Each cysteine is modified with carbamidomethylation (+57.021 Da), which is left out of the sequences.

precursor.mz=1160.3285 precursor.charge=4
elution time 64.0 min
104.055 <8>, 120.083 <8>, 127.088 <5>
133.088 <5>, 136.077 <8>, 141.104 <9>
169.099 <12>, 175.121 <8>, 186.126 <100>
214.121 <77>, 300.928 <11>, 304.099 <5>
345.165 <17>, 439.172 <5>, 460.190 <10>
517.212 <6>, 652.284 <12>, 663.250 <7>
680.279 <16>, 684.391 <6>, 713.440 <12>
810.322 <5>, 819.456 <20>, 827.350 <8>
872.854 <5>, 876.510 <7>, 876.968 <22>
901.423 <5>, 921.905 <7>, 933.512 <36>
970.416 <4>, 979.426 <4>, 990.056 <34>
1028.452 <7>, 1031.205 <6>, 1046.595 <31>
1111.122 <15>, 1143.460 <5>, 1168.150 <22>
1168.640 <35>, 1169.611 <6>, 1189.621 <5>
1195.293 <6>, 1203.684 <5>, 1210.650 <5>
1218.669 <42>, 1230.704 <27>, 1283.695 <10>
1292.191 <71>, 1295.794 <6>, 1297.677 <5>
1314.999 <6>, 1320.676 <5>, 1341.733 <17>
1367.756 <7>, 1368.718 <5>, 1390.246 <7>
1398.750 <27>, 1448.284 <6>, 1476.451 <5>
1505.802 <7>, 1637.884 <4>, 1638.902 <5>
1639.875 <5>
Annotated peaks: y1+ +R = 175.121, y6+ = 713.440, y7+ +Y = 876.510, y10+ +PEK = 1230.704, y11+ +H = 1367.756, y11++ = 684.391, y14+ +AQA = 1637.884, y14++ = 819.456, y15++ +D = 876.968, y16++ +L = 933.512, y17++ +L = 990.056, y18++ +L = 1046.595, y19++ +E = 1111.122, y20++ +N = 1168.150, y21++ +T = 1218.669, y22++ +F = 1292.191, y23++ +V = 1341.733, y24++ +N = 1398.750, y25++ +V = 1448.284, b2+ +NV = 214.121, b3+ +M = 345.165, b4+ +D = 460.190, b5+ +G = 517.212, b6+ +Y = 680.279, b7+ +F = 827.350, b10+ +DNS = 1143.460, b16++ = 921.905, b18++ +NV = 1028.452, y22-NH3++ = 1283.695, y24-NH3++ = 1390.246, b6-NH3+ = 663.250, b7-NH3+ = 810.322, b17-NH3++ = 970.416, a2+ = 186.126, a6+ = 652.284, internal-MDG = 304.099, immonium M = 104.055, immonium F = 120.083, immonium Y = 136.077
Sequence: NVMDGYFDNSGYH(+15.99)LNVNVFTNELLLDAQAHPEKYPNLTIR
Conf.: 99%
Alternative assignments: -
Modifications: oxidation on H13
Elemental formula: C207H309N55O65S
Residues the ladder does not order: N1-V2, D8-S10, G11-N15, A27-A29, P31-K33, P35-I39

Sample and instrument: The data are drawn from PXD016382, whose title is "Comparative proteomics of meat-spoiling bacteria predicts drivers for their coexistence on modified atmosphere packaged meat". The sample: material: bacterial cells; medium: meat simulation medium; time: exponential growth phase. Peptides were produced with trypsin as the protease. The instrument in this experiment was Q Exactive HF-X; ions were fragmented by HCD.